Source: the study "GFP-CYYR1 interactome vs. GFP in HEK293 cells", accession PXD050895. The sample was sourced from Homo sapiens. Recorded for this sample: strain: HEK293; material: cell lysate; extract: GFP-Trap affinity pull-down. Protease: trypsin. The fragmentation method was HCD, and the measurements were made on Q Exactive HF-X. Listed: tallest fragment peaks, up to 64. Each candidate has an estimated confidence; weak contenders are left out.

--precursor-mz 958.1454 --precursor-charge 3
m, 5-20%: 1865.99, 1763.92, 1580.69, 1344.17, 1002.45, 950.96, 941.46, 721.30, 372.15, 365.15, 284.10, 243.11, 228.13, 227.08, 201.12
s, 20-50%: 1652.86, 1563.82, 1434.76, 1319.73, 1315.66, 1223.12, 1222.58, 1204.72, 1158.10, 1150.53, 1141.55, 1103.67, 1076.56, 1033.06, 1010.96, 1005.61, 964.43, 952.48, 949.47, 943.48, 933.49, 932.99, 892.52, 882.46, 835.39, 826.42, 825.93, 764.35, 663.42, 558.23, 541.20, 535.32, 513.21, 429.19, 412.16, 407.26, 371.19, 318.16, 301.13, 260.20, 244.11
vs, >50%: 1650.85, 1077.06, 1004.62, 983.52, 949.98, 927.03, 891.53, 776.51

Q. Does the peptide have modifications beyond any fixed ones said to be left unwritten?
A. No.

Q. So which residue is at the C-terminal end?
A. Lysine (K)

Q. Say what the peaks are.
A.
260.20 → y2+ +LK
407.26 → y3+ +F
535.32 → y4+ +Q
663.42 → y5+ +K
776.51 → y6+ +L
891.53 → y7+ +D
1004.62 → y8+ +L
1103.67 → y9+ +V
1204.72 → y10+ +T
1319.73 → y11+ +D
1434.76 → y12+ +D
1563.82 → y13+ +E
1650.85 → y14+ +S
825.93 → y14++
1763.92 → y15+ +L
882.46 → y15++
932.99 → y16++ +T
983.52 → y17++ +T
1033.06 → y18++ +V
1076.56 → y19++ +S
1158.10 → y20++ +Y
244.11 → b2+ +WG
301.13 → b3+ +G
429.19 → b4+ +Q
558.23 → b5+ +E
721.30 → b6+ +Y
1222.58 → b11+
412.16 → b4-NH3+
541.20 → b5-NH3+
952.48 → p-NH3+++
201.12 → VT internal
243.11 → GGQ internal
372.15 → GGQE internal
826.42 → y14++ isotope
933.49 → y16++ isotope
1077.06 → y19++ isotope

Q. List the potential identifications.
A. WGGQEYSVTTLSEDDTVLDLKQFLK (confident)

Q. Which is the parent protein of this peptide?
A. Ubiquitin-like domain-containing CTD phosphatase 1 (UBLCP1, Q8WVY7), residues 9 to 33.

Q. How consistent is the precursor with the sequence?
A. Error in ppm: -1.2 (calculated m/z 958.1465).